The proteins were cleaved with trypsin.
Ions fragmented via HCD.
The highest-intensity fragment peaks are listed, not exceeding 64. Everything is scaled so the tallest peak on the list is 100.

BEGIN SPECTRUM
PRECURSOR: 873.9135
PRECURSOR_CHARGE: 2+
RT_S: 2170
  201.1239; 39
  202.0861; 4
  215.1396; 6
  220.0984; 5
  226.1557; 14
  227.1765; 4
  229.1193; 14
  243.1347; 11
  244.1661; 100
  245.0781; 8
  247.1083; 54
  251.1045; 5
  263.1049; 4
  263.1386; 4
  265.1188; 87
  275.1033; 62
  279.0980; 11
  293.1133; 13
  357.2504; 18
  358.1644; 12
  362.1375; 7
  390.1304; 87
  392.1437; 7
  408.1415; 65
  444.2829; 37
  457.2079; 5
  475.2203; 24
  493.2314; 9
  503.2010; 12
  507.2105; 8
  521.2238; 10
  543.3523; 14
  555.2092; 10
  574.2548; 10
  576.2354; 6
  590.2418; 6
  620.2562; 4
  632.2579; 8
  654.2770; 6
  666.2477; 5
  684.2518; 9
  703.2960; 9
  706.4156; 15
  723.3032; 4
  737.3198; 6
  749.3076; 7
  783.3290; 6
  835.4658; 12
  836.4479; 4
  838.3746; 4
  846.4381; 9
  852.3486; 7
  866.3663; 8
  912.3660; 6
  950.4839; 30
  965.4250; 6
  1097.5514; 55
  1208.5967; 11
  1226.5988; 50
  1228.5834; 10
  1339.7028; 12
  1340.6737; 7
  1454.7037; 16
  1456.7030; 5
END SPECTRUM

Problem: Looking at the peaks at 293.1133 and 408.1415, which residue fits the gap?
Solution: The two peaks differ by 115.0282; this matches aspartate (D), residue mass 115.0269.

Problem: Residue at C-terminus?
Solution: It is lysine (K).

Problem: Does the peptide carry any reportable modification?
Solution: No, none.

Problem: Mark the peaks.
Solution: y2 +PK at 244.17 | y3 +L at 357.25 | y4 +S at 444.28 | y5 +V at 543.35 | y6 +Y at 706.42 | y7 +E at 835.47 | y8 +D at 950.48 | y9 +F at 1097.55 | y10 +E at 1226.60 | y12 +DI at 1454.70 | b2 +EY at 293.11 | b3 +D at 408.14 | b4 +I at 521.22 | b7 +EFD at 912.37 | y2-H2O at 226.16 | y10-H2O at 1208.60 | b2-H2O at 275.10 | b3-H2O at 390.13 | b5-H2O at 632.26 | a2 at 265.12 | a4 at 493.23 | internal SL at 201.12 | internal IE-CO at 215.14 | internal DI at 229.12 | internal IE at 243.13 | internal DE at 245.08 | internal YD-CO at 251.10 | internal FD at 263.10 | internal YV at 263.14 | internal YD at 279.10 | internal DIE at 358.16 | internal EFD at 392.14 | internal DEYV at 507.21 | internal FDEY at 555.21

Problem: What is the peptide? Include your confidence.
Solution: EYDIEFDEYVSLPK
Assignment confidence: 99%

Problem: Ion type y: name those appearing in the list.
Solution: y2, y3, y4, y5, y6, y7, y8, y9, y10 and y12.

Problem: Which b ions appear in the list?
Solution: b2, b3, b4 and b7.

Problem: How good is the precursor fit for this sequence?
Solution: Error in ppm: +5.1 (calculated m/z 873.9091).

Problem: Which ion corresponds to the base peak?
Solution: The peak at m/z 244.1661 is assigned to y2, which represents the last 2 residues (PK), charge 1+.